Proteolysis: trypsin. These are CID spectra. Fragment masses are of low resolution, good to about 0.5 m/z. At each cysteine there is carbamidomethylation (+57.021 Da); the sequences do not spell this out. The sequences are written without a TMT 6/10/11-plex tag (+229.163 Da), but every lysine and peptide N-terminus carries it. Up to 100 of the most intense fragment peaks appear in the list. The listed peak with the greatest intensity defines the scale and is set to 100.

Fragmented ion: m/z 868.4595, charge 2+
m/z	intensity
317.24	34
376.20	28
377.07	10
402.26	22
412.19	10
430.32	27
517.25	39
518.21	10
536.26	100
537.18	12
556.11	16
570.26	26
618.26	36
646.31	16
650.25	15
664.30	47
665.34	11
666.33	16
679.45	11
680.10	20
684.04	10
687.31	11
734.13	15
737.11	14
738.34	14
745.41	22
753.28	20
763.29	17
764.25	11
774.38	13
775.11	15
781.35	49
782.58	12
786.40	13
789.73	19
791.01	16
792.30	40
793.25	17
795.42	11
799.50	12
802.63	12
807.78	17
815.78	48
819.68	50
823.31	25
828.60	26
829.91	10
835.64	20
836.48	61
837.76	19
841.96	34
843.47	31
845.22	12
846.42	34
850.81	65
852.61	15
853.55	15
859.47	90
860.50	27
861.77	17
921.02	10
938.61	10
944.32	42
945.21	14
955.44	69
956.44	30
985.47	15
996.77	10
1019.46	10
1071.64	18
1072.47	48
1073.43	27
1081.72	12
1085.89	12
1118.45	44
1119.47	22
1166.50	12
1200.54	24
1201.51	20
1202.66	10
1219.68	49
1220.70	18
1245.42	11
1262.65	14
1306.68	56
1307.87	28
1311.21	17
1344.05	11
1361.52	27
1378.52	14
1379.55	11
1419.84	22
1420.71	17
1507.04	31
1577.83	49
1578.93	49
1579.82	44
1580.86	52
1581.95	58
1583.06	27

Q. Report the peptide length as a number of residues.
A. Its length is 10 residues.

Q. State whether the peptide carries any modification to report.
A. None.

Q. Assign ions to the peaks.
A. 376.20 -> y1 | 536.26 -> y2 | 664.30 -> y3 | 792.30 -> y4 | 955.44 -> y5 | 1118.45 -> y6 | 1219.68 -> y7 | 1306.68 -> y8 | 317.24 -> b1 | 430.32 -> b2 | 517.25 -> b3 | 618.26 -> b4 | 781.35 -> b5 | 944.32 -> b6 | 1072.47 -> b7 | 1200.54 -> b8 | 646.31 -> y3-H2O | 774.38 -> y4-H2O | 412.19 -> b2-H2O | 763.29 -> b5-H2O | 402.26 -> a2 | 859.47 -> precursor-H2O^2 | 377.07 -> y1+i | 537.18 -> y2+i | 665.34 -> y3+i | 793.25 -> y4+i | 945.21 -> b6+i | 956.44 -> y5+i | 1073.43 -> b7+i | 1119.47 -> y6+i | 1220.70 -> y7+i | 1307.87 -> y8+i

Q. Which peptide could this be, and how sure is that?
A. SLSTYYQQCK, probability 99%

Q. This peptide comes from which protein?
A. Mitogen-activated protein kinase kinase kinase 7 (MAP3K7, O43318), residues 580 to 589.

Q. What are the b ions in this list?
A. b1, b2, b3, b4, b5, b6, b7 and b8.